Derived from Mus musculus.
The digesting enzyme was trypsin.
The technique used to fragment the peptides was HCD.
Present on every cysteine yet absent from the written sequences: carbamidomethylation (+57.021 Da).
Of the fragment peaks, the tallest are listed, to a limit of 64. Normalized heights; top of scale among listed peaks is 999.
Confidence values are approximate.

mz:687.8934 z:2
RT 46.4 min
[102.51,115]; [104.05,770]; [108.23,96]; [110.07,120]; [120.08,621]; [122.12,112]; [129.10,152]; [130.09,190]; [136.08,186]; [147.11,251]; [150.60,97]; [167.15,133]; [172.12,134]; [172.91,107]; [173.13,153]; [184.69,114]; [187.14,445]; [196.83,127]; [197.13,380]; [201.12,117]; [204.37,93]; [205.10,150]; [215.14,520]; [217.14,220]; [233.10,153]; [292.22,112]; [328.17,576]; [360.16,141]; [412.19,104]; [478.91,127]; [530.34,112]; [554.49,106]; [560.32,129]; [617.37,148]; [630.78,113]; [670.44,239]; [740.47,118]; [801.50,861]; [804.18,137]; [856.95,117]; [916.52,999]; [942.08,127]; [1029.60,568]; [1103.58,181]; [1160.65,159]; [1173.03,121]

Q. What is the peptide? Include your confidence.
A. LTMLDIASNRIK (secure)

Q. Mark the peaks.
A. 916.52 y8, 801.50 y7, 104.05 imm(M), 328.17 b3-H2O, 1029.60 y9, 215.14 b2, 187.14 a2, 197.13 b2-H2O, 147.11 y1, 130.09 y1-NH3, 1160.65 y10, 233.10 internal TM, 129.10 y1-H2O, 205.10 internal TM-CO, 617.37 y5, 360.16 internal MLD, 530.34 y4